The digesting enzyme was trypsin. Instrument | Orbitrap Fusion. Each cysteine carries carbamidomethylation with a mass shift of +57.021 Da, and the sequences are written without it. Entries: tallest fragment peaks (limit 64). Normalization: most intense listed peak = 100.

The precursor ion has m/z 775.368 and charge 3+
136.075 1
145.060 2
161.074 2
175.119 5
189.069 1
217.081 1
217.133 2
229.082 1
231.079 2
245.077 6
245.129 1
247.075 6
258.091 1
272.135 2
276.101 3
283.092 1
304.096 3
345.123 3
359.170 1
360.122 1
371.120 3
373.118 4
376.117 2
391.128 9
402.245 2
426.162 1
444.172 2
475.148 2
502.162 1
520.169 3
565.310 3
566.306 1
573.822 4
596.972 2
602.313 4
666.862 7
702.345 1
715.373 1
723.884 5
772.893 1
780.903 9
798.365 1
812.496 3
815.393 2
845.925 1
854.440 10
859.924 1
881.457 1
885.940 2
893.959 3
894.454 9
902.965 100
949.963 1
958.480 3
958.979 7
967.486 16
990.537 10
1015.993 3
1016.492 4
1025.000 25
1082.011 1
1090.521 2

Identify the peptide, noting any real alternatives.
- SGMDEPFNNWRPNTLYLNR: 0.99

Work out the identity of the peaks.
136.075,imm(Y)
145.060,b2
161.074,int. GM-CO
175.119,y1
189.069,int. GM
217.081,int. DE-CO
217.133,int. PF-CO
245.077,int. DE
245.129,int. PF
247.075,int. MD
258.091,b3-H2O
272.135,y2-NH3
276.101,b3
304.096,int. GMD
359.170,int. PFN
373.118,b4-H2O
376.117,int. MDE
391.128,b4
402.245,y3
502.162,b5-H2O
520.169,b5
565.310,y4
573.822,y9^2
666.862,y10^2
715.373,y11-NH3^2
723.884,y11^2
780.903,y12^2
815.393,int. PFNNWR
845.925,y13-NH3^2
854.440,y13^2
893.959,y14-H2O^2
894.454,y14-NH3^2
902.965,y14^2
958.480,y15-H2O^2
958.979,y15-NH3^2
967.486,y15^2
990.537,y8
1015.993,y16-H2O^2
1016.492,y16-NH3^2
1025.000,y16^2
1082.011,y17-NH3^2
1090.521,y17^2

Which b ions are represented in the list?
b2, b3, b4 and b5.

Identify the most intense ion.
The peak at m/z 902.965 is the ion y14^2, which here means the last 14 residues (PFNNWRPNTLYLNR), charge 2+.